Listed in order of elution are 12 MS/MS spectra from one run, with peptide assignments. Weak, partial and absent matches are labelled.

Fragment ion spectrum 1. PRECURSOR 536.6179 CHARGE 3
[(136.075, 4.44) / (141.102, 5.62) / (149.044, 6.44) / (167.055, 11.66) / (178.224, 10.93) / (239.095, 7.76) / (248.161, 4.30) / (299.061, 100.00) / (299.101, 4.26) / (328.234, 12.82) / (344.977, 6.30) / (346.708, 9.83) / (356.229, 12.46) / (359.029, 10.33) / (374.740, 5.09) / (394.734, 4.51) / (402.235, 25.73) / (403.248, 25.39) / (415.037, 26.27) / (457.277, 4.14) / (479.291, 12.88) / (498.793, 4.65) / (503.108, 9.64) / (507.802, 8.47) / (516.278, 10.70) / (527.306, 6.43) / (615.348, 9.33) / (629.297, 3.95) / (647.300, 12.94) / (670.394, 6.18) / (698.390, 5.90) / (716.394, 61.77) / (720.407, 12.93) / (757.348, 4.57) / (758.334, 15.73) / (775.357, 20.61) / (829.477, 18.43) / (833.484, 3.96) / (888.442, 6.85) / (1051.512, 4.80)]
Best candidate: K[GG]VSKYIQEQNEK (about even) / KVSK[GG]YIQEQNEK (about even)
Species: Homo sapiens
Fragment matches under the best match: immonium Y = 136.075, y5-18 = 629.297, y5 = 647.300, b5 = 720.407, y6-18 = 757.348, y6-17 = 758.334, y6 = 775.357, b6 = 833.484, y7 = 888.442, y8 = 1051.512

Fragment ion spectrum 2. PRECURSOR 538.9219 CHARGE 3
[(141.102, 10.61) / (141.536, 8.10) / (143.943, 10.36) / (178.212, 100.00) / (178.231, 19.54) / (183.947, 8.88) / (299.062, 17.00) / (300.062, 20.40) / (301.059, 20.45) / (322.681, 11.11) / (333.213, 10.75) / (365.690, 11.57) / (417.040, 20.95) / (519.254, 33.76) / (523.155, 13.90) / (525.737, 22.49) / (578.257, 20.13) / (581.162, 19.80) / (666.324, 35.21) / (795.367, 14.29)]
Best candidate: ERYEK[GG]EFSQER (highly likely)
Modified residues: a diglycine remnant of ubiquitin on K5 | Elemental formula: C68H103N21O25 | Species: Homo sapiens | Stretches of unproven order: E1-E4, S8-R11
Fragment matches: y4 = 519.254, b4 = 578.257, y5 = 666.324, y6 = 795.367

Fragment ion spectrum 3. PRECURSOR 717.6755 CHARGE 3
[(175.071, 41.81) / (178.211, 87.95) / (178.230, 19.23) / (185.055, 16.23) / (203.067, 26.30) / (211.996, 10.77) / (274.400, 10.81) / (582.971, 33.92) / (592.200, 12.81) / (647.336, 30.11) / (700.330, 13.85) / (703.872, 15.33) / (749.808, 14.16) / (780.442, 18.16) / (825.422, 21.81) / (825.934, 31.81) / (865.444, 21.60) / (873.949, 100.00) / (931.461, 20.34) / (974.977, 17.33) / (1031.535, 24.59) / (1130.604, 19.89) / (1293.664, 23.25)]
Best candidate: DSSDPNELYVNHK[GG]VYTR (almost certain)
Modified residues: a diglycine remnant of ubiquitin on K13 | Elemental formula: C92H139N27O33 | Species: Homo sapiens | Stretches of unproven order: D1-S2, N6-E7, N11-R17
Fragment matches: a2 = 175.071, b2-18 = 185.055, b2 = 203.067, y9^2 = 647.336, y10^2 = 703.872, y12^2 = 825.422, y13^2 = 873.949, y14^2 = 931.461, y15^2 = 974.977, y7 = 1031.535, y8 = 1130.604, y9 = 1293.664

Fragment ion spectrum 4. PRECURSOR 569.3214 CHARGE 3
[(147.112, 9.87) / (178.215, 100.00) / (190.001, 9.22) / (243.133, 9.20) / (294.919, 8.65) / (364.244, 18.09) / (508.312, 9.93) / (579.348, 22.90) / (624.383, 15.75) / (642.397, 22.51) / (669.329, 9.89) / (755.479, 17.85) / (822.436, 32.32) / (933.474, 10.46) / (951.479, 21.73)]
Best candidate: KGK[GG]LTLEDQATFIK (more likely than not) / K[GG]GKLTLEDQATFIK (less likely)
Species: Homo sapiens
Fragment matches under the best match: y1 = 147.112, LE internal = 243.133, y4 = 508.312, y5 = 579.348, b5-18 = 624.383, b5 = 642.397, b6 = 755.479, y7 = 822.436, y8-18 = 933.474, y8 = 951.479

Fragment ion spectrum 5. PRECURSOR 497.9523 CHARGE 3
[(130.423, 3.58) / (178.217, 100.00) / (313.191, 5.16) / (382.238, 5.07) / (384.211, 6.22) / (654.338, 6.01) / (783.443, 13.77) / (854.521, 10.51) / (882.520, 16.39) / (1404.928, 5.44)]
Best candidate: QALIWLLGVHGER (highly likely)
Modified residues: none | Elemental formula: C69H110N20O17 | Species: Homo sapiens | Stretches of unproven order: Q1-L3, I4-L6, G8-R13
Fragment matches: b3 = 313.191, y7^2 = 384.211, y6 = 654.338

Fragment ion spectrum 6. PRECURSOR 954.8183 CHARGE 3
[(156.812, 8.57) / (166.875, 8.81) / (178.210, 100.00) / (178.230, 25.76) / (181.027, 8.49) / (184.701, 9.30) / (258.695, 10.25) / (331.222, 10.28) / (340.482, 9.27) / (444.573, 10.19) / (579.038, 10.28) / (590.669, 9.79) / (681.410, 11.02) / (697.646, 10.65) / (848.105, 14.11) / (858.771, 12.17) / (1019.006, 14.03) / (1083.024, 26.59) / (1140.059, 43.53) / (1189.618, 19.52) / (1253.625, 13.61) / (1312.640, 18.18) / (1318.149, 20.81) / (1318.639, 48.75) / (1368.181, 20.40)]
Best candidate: KVEEVLEEEEEEYVVEK[GG]VLDRR (about even)
Fragment matches: y2 = 331.222, y16^2 = 1083.024, y19^2 = 1253.625, y20^2 = 1318.149

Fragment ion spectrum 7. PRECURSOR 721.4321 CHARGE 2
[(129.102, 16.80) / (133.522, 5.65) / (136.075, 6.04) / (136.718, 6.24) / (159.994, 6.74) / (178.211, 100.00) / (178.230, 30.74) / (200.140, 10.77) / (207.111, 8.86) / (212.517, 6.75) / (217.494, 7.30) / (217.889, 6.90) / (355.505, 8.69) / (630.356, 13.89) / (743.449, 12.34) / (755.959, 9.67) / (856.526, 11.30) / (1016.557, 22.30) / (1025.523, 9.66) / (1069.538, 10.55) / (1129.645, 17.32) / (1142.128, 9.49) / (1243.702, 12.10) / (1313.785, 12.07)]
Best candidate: KAILC[Carbamidomethyl]LLLGGVER (almost certain)
Modified residues: carbamidomethylation on C5 | Elemental formula: C64H116N18O17S | Species: Homo sapiens | Stretches of unproven order: L8-R13
Fragment matches: b2 = 200.140, y6 = 630.356, y7 = 743.449, y8 = 856.526, y9 = 1016.557, y10 = 1129.645, y12 = 1313.785

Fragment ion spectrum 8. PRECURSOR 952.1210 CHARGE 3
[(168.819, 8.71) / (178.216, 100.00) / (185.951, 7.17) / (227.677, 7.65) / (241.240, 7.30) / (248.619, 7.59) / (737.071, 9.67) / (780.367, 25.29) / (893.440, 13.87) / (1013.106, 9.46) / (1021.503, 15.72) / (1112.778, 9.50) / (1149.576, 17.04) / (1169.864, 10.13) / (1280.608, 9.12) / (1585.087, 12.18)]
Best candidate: APQTFK[GG]MDDLLAEMQQIEQSNFR (about even)
Fragment matches: y6 = 780.367, y7 = 893.440, y8 = 1021.503, y9 = 1149.576, y10 = 1280.608

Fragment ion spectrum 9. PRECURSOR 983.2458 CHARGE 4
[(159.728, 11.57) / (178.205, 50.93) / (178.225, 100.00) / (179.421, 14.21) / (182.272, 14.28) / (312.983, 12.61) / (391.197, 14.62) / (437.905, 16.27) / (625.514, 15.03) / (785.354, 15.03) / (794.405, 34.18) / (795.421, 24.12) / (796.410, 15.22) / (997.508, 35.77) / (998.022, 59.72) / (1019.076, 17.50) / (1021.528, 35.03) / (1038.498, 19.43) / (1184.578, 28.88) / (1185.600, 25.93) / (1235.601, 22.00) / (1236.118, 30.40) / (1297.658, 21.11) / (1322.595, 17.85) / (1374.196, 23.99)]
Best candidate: FPLFGGWKTHYIVGYNLPSYEYLYNLGDQYALK (about even)
Fragment matches: b10^3 = 391.197, y7 = 794.405, b17^2 = 997.508, y9 = 1021.528, y10 = 1184.578, b21^2 = 1235.601, y11 = 1297.658

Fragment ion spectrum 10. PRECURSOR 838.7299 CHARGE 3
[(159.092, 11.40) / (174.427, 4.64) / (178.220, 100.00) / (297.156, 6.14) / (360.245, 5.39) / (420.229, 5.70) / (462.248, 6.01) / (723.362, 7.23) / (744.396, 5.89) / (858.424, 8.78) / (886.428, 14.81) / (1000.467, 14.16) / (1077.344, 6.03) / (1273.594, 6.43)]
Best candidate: FLGFFM[Oxidation]VPAQSSWNYNFMGVR (highly likely)
Modified residues: oxidation on M6 | Elemental formula: C119H164N28O29S2 | Species: Homo sapiens | Stretches of unproven order: F1-V7, P8-S11, S12-W13, N16-F17, M18-R21
Fragment matches: immonium W = 159.092, PAQ internal = 297.156, y4 = 462.248, y6 = 723.362, b7 = 858.424, y7 = 886.428, y8 = 1000.467, y10 = 1273.594

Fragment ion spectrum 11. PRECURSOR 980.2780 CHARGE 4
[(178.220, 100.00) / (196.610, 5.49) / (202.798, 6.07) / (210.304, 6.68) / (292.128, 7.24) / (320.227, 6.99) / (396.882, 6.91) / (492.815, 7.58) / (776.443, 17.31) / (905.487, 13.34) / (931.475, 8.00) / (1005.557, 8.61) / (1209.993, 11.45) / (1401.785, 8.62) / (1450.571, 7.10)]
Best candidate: YQPFK[GG]PLSIGGIIILKDTSEDIEELVEPVAAHGPK (less likely) / YQPFKPLSIGGIIILK[GG]DTSEDIEELVEPVAAHGPK (less likely)
Fragment matches under the best match: b2 = 292.128, y8 = 776.443, y9 = 905.487

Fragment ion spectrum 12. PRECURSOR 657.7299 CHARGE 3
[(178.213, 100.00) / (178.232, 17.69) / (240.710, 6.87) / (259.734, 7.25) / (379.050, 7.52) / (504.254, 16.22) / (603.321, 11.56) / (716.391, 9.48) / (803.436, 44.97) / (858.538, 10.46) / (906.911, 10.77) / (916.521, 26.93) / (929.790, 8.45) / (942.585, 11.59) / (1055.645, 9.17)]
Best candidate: VVNKLIQFLISLVQSNR (highly likely)
Modified residues: none | Elemental formula: C90H155N25O24 | Species: Homo sapiens | Stretches of unproven order: V1-F8, Q14-R17
Fragment matches: y4 = 504.254, y5 = 603.321, y6 = 716.391, y7 = 803.436, y8 = 916.521, b8 = 942.585, b9 = 1055.645

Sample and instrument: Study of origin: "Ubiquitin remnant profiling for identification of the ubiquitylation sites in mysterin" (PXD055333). Sample source (organism): Homo sapiens. Experimental condition: strain: HEK293T; material: cells; genotype: mysterin RING finger and RZ finger mutant (H4014N/H4509A) overexpression; extract: K-ε-GG ubiquitin remnant peptide enrichment. Enzymatic digestion was performed using trypsin. For these measurements the instrument was Orbitrap Fusion Lumos and fragmentation was done by HCD.